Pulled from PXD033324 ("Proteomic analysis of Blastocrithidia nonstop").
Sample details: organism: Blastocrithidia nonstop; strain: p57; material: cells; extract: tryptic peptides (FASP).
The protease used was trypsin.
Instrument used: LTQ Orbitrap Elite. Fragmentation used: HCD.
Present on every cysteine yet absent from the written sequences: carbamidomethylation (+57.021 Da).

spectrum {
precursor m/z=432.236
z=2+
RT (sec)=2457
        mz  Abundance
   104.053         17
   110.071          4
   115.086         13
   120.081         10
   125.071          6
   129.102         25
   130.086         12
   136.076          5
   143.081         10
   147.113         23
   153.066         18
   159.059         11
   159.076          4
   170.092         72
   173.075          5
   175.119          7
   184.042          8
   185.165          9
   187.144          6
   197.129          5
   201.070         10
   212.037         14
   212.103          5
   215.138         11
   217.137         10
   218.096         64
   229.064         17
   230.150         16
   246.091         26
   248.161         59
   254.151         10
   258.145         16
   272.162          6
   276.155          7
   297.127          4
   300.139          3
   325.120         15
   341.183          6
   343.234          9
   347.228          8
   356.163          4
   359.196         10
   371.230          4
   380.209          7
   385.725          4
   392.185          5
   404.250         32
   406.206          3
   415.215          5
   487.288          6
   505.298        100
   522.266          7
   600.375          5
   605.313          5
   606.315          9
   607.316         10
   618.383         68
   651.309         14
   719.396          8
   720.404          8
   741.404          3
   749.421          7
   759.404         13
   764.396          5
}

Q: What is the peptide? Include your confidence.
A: NMITGVTK
Match confidence: almost certain
Alternatives: nothing close

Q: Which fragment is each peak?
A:
- 104.053: M immonium
- 129.102: y1-H2O
- 130.086: y1-NH3
- 147.113: y1
- 159.076: internal TG
- 187.144: internal IT-CO
- 197.129: internal IT-H2O
- 215.138: internal IT
- 218.096: a2
- 229.064: b2-NH3
- 230.150: y2-H2O
- 246.091: b2
- 248.161: y2
- 254.151: internal ITG-H2O
- 258.145: internal TGV
- 272.162: internal ITG
- 347.228: y3
- 371.230: internal ITGV
- 404.250: y4
- 487.288: y5-H2O
- 505.298: y5
- 600.375: y6-H2O
- 618.383: y6
- 749.421: y7

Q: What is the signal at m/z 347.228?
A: At m/z 347.228 the ion is y3, which denotes the last 3 residues (VTK), charge 1+.